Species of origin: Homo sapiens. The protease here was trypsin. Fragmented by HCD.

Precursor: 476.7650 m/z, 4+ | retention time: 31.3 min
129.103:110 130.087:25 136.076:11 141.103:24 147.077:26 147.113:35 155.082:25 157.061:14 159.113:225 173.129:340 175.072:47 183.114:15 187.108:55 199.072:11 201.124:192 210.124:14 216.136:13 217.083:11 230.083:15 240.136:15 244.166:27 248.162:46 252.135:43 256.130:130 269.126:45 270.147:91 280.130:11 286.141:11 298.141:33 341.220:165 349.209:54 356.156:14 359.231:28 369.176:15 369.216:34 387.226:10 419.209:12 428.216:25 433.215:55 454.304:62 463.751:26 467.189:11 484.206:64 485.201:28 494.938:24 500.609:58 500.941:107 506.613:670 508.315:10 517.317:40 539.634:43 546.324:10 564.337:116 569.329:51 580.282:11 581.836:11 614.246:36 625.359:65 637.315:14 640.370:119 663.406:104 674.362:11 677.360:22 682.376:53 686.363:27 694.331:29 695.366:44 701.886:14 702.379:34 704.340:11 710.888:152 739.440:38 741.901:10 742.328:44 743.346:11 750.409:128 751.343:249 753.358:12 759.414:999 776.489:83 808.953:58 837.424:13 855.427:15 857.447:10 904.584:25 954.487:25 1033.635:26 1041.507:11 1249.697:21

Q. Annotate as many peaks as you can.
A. 129.103: y1-H2O; 130.087: y1-NH3; 147.077: internal SS-CO; 147.113: y1; 155.082: internal PG; 157.061: internal SS-H2O; 159.113: internal SV-CO; 173.129: a2; 175.072: internal SS; 183.114: b2-H2O; 187.108: internal SV; 199.072: internal SE-H2O; 201.124: b2; 216.136: internal SK; 217.083: internal SE; 248.162: y2; 269.126: internal PGN; 270.147: b3-H2O; 349.209: y3; 356.156: internal PGNS; 359.231: a4; 369.216: b4-H2O; 387.226: b4; 485.201: internal PGNSE; 506.613: y14(3+); 508.315: y9-H2O(2+); 517.317: y9(2+); 539.634: y15(3+); 546.324: y5-H2O; 564.337: y5; 581.836: y10(2+); 614.246: internal PGNSEE; 625.359: y11(2+); 663.406: y6; 682.376: y12(2+); 701.886: y13-H2O(2+); 702.379: y13-NH3(2+); 710.888: y13(2+); 750.409: y14-H2O(2+); 759.414: y14(2+); 776.489: y7; 808.953: y15(2+); 904.584: y8; 1033.635: y9; 1249.697: y11

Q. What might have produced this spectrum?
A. ISSVPGNSEEKLVSKTTK - 99%

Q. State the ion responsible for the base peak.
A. m/z 759.414 corresponds to y14(2+), i.e. the last 14 residues (PGNSEEKLVSKTTK), charge 2+.